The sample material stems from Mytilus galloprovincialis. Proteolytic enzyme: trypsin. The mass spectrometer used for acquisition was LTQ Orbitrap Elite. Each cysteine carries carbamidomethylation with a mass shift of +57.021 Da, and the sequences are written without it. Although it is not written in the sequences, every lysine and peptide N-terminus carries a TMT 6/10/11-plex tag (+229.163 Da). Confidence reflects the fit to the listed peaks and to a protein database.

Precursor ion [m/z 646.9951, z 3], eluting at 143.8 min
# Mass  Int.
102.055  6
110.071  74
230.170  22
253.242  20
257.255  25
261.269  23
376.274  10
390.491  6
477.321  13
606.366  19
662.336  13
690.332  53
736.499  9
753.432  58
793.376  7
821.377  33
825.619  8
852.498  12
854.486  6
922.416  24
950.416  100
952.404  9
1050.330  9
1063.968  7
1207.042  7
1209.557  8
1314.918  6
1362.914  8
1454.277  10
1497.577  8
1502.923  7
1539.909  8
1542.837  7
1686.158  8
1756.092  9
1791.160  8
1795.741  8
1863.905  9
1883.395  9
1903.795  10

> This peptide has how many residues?
Residues: 12.

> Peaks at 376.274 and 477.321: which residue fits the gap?
The separation is 101.047, consistent with threonine (T) at residue mass 101.048.

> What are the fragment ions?
376.274: y1; 477.321: y2; 606.366: y3; 753.432: y4; 852.498: y5; 690.332: b4; 821.377: b5; 950.416: b6; 662.336: a4; 793.376: a5; 922.416: a6; 102.055: imm. E; 110.071: imm. H; 230.170: whole tag

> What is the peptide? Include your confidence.
MEAEMEHVFETK (99%)

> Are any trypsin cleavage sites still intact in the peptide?
No, none.

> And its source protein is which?
Septin 7 (MGAL_10B012631, A0A8B6EAT0), residues 497 to 508.

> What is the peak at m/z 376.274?
The peak at m/z 376.274 belongs to y1, i.e. the last residue (K), charge 1+.